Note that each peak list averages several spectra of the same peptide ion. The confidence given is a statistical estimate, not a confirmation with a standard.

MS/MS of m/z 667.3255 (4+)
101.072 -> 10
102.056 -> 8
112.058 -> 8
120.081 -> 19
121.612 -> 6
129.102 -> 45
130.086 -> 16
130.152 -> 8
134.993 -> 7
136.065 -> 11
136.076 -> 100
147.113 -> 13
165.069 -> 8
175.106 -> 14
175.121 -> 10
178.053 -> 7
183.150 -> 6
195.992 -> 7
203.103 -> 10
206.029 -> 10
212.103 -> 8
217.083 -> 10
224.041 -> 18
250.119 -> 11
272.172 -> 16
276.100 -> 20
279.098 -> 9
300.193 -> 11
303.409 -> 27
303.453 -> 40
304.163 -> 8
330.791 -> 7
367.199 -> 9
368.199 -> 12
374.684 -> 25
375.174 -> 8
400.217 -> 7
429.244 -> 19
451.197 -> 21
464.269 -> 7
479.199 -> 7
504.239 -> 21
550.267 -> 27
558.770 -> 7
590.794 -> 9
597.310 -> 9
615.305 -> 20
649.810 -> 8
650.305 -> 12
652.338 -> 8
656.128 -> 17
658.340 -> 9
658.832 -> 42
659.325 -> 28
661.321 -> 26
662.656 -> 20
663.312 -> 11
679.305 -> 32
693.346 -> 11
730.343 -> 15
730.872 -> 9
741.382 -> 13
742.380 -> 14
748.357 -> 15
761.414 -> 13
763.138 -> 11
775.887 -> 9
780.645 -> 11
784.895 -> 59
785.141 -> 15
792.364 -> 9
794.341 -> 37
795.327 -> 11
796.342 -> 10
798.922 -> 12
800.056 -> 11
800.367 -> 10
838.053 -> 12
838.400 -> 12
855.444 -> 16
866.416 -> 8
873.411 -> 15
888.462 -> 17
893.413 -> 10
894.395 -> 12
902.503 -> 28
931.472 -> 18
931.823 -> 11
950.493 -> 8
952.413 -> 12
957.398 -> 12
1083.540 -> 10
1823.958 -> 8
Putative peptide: M[+15.9949]QVGPKSEPIKGDVLNYDEVM[+15.9949]ER (99%)
PTMs: oxidation on M1 and oxidation on M21
Chemical formula: C113H184N30O40S2
Monoisotopic mass: 2665.2728 Da
Share of listed intensity explained: 32%
Protein match: Formate acetyltransferase 1 (pflB, P09373)
Species: Escherichia coli
Annotation: y1+ 175.12, y2+ 304.16, y3+ 451.20, y4+ 550.27, y5+ 679.31, y6+ 794.34, y7+ 957.40, y7++ 479.20, y13++ 792.36, b2+ 276.10, b3+ 375.17, b8+ 873.41, b10+ 1083.54, b16++ 855.44, b18+++ 663.31, y5-CH4SO+ 615.31, y5-H2O+ 661.32, y6-CH4SO+ 730.34, y15-H2O++ 888.46, b2-CH4SO+ 212.10, b11-H2O++ 597.31, internal KGDV 400.22, immonium Q 101.07, immonium E 102.06, immonium Y 136.08

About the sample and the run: Taxonomy: Escherichia coli. Fragmented by HCD.